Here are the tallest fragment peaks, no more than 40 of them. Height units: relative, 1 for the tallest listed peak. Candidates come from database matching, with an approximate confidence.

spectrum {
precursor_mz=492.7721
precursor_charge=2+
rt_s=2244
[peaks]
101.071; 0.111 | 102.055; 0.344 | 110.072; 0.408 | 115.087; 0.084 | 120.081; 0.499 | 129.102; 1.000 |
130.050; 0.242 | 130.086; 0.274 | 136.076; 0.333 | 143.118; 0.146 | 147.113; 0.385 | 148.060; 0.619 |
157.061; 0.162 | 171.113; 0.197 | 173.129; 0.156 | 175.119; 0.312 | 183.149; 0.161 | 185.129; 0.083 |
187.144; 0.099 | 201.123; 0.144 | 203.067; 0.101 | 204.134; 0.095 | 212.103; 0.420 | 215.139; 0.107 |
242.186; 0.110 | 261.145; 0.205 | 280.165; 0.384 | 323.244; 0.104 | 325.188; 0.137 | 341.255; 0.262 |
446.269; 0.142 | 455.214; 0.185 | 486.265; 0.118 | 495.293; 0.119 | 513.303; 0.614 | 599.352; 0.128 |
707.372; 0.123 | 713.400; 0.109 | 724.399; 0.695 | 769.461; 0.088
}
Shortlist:
- KLVGDPNLE - firm, 99%
PTMs: none
Elemental formula: C43H73N11O15
Theoretical neutral mass: 983.5288 Da
Mass error: +0.9 ppm
Intensity explained: 38%
Bonds covered: 5 of 8
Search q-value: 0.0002
Termini: one end was not made by the enzyme
Order not fixed by the main ion series: K1-L2, G4-D5, P6-N7
Labelled peaks: 148.06 [y1], 261.15 [y2], 242.19 [b2], 341.26 [b3], 513.30 [b5], 724.40 [b7], 130.05 [y1-H2O], 455.21 [y4-NH3], 323.24 [b3-H2O], 495.29 [b5-H2O], 707.37 [b7-NH3], 325.19 [int PNL], 102.06 [E immonium]

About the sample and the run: The origin of the sample is Drosophila melanogaster. Peptides were generated by digestion with trypsin. Which instrument and fragmentation? Q Exactive and HCD.